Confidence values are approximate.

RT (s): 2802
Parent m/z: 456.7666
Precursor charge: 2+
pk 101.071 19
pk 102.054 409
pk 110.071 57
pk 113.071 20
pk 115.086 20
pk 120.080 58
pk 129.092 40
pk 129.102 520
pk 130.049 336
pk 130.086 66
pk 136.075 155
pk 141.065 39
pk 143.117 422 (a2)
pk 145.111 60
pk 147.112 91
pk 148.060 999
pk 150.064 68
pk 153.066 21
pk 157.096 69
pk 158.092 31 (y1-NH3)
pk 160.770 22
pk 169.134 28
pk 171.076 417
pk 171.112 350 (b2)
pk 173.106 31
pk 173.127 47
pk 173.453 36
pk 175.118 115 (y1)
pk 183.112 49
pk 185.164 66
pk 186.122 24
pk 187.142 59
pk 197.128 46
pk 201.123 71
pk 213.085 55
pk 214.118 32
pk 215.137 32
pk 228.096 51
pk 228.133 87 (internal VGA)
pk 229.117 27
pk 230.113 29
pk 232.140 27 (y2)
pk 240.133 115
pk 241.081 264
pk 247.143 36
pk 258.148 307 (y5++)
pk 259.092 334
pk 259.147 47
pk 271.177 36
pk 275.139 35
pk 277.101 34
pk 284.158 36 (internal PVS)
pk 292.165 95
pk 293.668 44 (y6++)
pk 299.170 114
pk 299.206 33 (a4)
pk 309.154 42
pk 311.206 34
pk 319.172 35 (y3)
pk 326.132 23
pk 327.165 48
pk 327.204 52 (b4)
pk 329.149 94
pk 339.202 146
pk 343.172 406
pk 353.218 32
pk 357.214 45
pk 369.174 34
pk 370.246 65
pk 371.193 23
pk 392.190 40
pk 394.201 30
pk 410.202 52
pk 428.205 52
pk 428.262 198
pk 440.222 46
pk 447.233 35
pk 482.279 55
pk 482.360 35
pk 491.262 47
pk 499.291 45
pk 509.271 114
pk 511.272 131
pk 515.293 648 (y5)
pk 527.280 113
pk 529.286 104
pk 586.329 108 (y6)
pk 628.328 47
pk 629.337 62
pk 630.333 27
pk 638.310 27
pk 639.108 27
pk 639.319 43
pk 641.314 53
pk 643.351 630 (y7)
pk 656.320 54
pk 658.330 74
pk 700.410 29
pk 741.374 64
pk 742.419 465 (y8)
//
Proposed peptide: AVVGAPVSGR
Probability correct: 99%
Not ruled out: nothing close
Modifications: none; Calculated monoisotopic mass: 911.5189 Da; Intensity explained: 30%; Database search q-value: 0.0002; Observed mass: 911.519 Da; Order not shown by the fragments: A1-V2, P6-V7

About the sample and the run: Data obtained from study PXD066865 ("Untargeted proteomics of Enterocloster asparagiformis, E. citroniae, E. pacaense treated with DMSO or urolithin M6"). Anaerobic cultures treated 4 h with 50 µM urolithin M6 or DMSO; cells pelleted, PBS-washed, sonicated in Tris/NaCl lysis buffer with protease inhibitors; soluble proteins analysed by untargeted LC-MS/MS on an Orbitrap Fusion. Recorded for this sample: material: cell lysate; treatment: vehicle (DMSO); time: 4 h. Cleaved with trypsin. Instrument = Orbitrap Fusion.